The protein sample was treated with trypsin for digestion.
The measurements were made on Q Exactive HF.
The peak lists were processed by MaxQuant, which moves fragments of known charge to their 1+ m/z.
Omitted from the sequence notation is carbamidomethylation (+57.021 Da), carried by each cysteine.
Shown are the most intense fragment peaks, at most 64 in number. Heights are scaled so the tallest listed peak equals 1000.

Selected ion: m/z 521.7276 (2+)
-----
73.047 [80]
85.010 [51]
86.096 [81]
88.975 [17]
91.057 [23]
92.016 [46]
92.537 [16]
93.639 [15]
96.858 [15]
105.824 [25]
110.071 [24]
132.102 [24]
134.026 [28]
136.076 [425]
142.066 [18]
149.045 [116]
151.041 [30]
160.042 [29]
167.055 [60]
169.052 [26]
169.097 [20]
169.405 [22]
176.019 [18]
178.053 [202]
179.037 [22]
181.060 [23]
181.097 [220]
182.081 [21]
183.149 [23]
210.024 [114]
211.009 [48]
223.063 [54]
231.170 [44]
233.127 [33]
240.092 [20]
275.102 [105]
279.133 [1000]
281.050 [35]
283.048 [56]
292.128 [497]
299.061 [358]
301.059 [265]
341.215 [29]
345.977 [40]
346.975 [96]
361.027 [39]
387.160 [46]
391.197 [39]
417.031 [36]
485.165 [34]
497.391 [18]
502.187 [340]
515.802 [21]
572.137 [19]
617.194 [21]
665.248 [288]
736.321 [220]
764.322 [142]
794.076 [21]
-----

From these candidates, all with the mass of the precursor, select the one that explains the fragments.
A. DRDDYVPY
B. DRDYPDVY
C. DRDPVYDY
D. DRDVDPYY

The peptide is DRDDYVPY (A). Matching the b and y ions to the spectrum gives 6 for A, 2 for B, 2 for C and 2 for D.

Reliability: high
Fragment ions:
m/z 279.133: y2
m/z 136.076: Y immonium
m/z 502.187: b4
m/z 665.248: b5
m/z 736.321: a6
m/z 764.322: b6
m/z 387.160: b3
m/z 485.165: b4-NH3
m/z 182.081: y1